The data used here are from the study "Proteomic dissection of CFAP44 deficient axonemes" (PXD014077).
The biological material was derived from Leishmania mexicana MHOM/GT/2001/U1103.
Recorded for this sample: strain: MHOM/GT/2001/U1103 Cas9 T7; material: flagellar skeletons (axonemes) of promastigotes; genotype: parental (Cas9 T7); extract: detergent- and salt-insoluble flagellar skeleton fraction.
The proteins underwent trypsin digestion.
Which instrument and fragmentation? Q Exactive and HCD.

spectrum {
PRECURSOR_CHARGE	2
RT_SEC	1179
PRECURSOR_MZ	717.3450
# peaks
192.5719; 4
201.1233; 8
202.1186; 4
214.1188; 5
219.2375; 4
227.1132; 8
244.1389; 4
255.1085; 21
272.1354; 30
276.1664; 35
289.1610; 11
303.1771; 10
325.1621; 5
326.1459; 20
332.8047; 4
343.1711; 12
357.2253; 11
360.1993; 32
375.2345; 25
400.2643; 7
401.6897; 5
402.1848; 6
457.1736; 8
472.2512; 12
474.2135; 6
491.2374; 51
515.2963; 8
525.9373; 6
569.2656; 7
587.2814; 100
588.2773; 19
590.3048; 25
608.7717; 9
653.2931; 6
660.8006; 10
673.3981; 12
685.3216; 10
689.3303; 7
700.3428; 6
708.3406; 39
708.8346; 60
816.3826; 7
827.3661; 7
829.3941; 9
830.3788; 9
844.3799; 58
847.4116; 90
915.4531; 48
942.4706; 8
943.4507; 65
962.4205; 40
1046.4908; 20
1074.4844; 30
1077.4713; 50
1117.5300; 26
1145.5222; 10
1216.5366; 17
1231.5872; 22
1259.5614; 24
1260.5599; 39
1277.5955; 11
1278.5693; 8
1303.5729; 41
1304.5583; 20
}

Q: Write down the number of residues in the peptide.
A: 12 amino acid residues.

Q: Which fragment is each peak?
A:
  289.16 y2+ +NR
  360.20 y3+ +A
  491.24 y4+ +M
  590.30 y5+ +V
  847.41 y7+ +EQ
  962.42 y8+ +D
  1077.47 y9+ +D
  660.80 y11++ +SR
  201.12 b2+ +IS
  357.23 b3+ +R
  472.25 b4+ +D
  587.28 b5+ +D
  844.38 b7+ +EQ
  943.45 b8+ +V
  1074.48 b9+ +M
  1145.52 b10+ +A
  1259.56 b11+ +N
  272.14 y2-NH3+
  343.17 y3-NH3+
  474.21 y4-NH3+
  829.39 y7-H2O+
  830.38 y7-NH3+
  1216.54 y10-NH3+
  608.77 y10-NH3++
  1303.57 y11-NH3+
  569.27 b5-H2O+
  827.37 b7-NH3+
  816.38 a7+
  915.45 a8+
  1046.49 a9+
  1117.53 a10+
  708.34 p-H2O++
  708.83 p-NH3++
  244.14 internal-SR

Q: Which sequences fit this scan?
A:
- ISRDDEQVMANR - 0.99

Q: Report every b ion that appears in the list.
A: b2, b3, b4, b5, b7, b8, b9, b10 and b11.

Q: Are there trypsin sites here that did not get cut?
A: 1, C-terminal to R3.

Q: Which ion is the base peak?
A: At m/z 587.2814: b5+, corresponding to the first 5 residues (ISRDD), charge 1+.

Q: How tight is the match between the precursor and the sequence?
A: Theoretical m/z = 717.3437, thus error = +1.8 ppm.